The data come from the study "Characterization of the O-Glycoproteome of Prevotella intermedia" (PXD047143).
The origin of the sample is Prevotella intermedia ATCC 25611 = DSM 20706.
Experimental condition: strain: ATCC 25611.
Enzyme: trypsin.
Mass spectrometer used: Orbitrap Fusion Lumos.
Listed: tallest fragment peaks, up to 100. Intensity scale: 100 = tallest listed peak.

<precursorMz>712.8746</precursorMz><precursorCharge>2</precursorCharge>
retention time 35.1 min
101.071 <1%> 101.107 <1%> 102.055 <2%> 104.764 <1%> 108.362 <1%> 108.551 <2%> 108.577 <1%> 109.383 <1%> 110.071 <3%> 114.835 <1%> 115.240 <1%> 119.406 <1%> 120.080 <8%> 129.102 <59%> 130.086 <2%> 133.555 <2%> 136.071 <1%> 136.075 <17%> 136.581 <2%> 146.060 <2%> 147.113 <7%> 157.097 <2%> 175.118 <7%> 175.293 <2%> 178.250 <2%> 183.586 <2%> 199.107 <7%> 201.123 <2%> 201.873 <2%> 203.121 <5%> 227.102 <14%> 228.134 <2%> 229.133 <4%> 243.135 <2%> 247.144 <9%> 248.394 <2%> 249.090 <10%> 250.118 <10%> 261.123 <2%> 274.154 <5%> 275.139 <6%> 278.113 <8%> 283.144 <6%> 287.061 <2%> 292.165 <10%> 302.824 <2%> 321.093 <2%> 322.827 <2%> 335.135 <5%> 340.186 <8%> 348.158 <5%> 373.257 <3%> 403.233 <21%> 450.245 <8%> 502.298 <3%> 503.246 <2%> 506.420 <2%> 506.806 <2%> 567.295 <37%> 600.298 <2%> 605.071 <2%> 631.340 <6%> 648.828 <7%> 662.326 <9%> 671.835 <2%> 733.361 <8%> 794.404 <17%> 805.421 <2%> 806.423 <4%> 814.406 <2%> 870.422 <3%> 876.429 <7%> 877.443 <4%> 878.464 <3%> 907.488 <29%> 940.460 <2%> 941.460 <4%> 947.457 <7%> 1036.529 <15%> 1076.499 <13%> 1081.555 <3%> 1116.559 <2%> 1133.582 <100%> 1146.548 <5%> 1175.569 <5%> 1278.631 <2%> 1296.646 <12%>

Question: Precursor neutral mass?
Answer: 1423.735 Da, i.e. (m/z − 1.00728) × 2.

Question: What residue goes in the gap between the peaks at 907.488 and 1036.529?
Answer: The spacing of 129.041 matches glutamate (E), whose residue mass is 129.043.

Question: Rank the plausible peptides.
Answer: KYPELYEEVVR [firm]

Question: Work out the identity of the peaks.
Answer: 1133.58 y9, 567.30 y9^2+, 907.49 y7, 136.08 imm Y, 794.40 b6, 1036.53 y8, 227.10 internal PE, 1296.65 y10, 292.17 b2, 340.19 internal PEL, 199.11 internal PE-CO, 648.83 y10^2+, 175.12 y1, 631.34 b5, 275.14 b2-NH3, 274.15 b2-H2O, 502.30 y4, 373.26 y3, 503.25 internal YPEL, 1278.63 y10-H2O, 1116.56 y9-NH3, 261.12 internal YP, 243.14 internal EL, 102.06 imm E, 101.11 a1

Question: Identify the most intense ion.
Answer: At m/z 1133.582: y9, corresponding to the last 9 residues (PELYEEVVR), charge 1+.

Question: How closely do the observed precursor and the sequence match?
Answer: The mass error is -0.1 ppm, as the calculated m/z is 712.8746.